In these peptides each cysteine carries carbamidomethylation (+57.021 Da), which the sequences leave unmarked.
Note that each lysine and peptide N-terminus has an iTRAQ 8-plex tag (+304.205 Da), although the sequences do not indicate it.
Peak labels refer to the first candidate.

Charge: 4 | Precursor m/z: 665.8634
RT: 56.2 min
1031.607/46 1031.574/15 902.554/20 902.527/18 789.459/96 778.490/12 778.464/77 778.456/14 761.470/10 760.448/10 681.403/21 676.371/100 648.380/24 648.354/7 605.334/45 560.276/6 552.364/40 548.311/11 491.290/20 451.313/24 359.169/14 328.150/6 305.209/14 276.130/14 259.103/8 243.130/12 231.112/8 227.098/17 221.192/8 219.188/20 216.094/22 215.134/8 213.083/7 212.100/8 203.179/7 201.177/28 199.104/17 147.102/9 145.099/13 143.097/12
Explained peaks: 305.209: intact tag | 328.150: int. PET | 451.313: y(1) | 491.290: b(1) | 548.311: b(2) | 552.364: y(2) | 605.334: b(3) | 676.371: b(4) | 681.403: y(3) | 760.448: y(4)-H2O | 778.464: y(4) | 789.459: b(5) | 902.527: b(6) | 1031.574: b(7)
First choice: WGGALLELSQFQTFPETK 99%
Chemical formula: C110[13C]14H190N28[15N]2O34
Monoisotopic mass: 2659.4471 Da
Error: -8.5 ppm
Explained intensity: 57%
Backbone bonds with an ion: 11 of 17
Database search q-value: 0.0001
Taxon: Arachis hypogaea
Precursor neutral mass: 2659.424 Da
Stretches of unproven order: L8-F14

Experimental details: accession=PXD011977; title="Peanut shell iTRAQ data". The sample is from Arachis hypogaea. Sample details: run type: fraction series; material: shell; extract: high-pH reversed-phase peptide fraction; itraq channels: mixed treatment conditions. Digestion protease: trypsin. Tandem mass spectra were obtained on TripleTOF 5600.